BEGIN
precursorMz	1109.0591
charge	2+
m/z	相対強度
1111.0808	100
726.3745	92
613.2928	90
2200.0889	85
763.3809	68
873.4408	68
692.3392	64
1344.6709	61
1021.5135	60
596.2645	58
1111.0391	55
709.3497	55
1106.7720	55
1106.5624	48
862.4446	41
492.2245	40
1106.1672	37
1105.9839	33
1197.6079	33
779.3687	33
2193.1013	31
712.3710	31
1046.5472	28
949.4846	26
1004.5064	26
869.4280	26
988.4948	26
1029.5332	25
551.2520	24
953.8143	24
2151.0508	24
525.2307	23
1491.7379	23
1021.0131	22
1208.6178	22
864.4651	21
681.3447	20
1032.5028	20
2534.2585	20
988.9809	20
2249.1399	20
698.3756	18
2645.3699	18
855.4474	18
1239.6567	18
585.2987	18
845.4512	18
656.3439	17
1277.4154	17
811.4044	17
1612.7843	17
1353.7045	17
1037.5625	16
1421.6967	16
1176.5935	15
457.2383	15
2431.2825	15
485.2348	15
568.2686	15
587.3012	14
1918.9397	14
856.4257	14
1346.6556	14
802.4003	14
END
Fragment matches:
485.23 → internal LQNE
492.22 → y4
585.30 → a6
587.30 → y5-H2O
596.26 → b6-NH3
613.29 → b6
692.34 → y6
709.35 → b7-NH3
726.37 → b7
763.38 → y7
845.45 → a8
855.45 → b8-H2O
856.43 → b8-NH3
862.44 → y8
873.44 → b8
949.48 → y9
988.49 → y17²⁺
1197.61 → y11
1344.67 → y12
1491.74 → y13
1612.78 → b15
Candidate: AGLQNELFFTFSVASIDTEK (confidence 0.99)
Mods: none; Calculated monoisotopic mass: 2216.1001 Da; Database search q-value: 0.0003; Source protein: Zona pellucida-binding protein 1 (Zpbp, Q62522); Residues: 223-242; Protein's organism: Mus musculus; Neutral mass: 2216.104 Da; Residues the ladder does not order: A1-L3, Q4-E6, T10-F11, D17-K20

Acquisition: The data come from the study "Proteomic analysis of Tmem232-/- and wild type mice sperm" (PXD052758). The sample was prepared from Mus musculus. Conditions of this sample: material: sperm from caudal epididymis; time: 8 weeks old; multiplexed genotypes: Tmem232 knockout and wild type. The protease used was trypsin. Mass spectrometer: timsTOF Pro. Peaks come from MaxQuant's processed lists, in which most multiply charged fragments are given as 1+.